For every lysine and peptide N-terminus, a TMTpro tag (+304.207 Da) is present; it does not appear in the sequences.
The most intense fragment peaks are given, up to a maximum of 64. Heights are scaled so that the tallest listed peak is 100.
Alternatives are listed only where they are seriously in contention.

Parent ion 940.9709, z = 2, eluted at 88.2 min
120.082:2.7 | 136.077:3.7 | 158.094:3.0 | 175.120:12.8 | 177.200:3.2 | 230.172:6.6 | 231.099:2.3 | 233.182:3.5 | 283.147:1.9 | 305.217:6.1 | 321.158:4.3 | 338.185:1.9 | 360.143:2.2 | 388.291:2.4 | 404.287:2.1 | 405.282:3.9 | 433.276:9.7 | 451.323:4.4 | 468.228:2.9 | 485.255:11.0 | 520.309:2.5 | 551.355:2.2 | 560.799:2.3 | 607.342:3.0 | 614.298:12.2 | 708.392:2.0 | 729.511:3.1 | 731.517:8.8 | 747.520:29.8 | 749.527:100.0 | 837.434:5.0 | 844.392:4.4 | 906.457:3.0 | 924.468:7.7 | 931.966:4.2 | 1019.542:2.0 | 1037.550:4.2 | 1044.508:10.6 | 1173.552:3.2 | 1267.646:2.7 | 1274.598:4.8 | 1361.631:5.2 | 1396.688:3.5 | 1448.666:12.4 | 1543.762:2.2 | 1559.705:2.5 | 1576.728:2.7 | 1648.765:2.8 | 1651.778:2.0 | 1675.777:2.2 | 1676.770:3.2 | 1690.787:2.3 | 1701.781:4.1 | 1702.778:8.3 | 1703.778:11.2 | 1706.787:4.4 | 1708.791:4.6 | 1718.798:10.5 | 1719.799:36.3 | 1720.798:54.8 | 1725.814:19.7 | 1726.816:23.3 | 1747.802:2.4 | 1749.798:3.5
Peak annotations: 175.120 is y1, 338.185 is y2, 485.255 is y3, 614.298 is y4, 844.392 is y6, 1044.508 is y8, 1173.552 is y9, 1274.598 is y10, 1361.631 is y11, 1448.666 is y12, 433.276 is b1, 520.309 is b2, 607.342 is b3, 708.392 is b4, 837.434 is b5, 924.468 is b6, 1037.550 is b7, 1267.646 is b9, 1396.688 is b10, 1543.762 is b11, 158.094 is y1-NH3, 321.158 is y2-NH3, 468.228 is y3-NH3, 906.457 is b6-H2O, 1019.542 is b7-H2O, 405.282 is a1, 931.966 is precursor-H2O++, 360.143 is int(TEE), 120.082 is imm(F), 136.077 is imm(Y), 305.217 is whole tag
Interpretation: QSSTESITEEFYR
Probability: 99%
Monoisotopic mass: 1879.9124 Da; Matched intensity: 30%; Bond coverage: 11 of 12; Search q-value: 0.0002; Protein match: A-kinase anchor protein SPHKAP (Sphkap, Q6NSW3); Location: 1169-1181; Organism: Mus musculus; Precursor neutral mass: 1879.927 Da

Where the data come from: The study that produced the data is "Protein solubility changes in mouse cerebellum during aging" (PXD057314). organism=Mus musculus. Conditions of this sample: run type: fraction series; material: cerebellum; fraction: 42. Digestion protease: trypsin. Mass spectrometer: Orbitrap Exploris 480. Fragmentation method: HCD.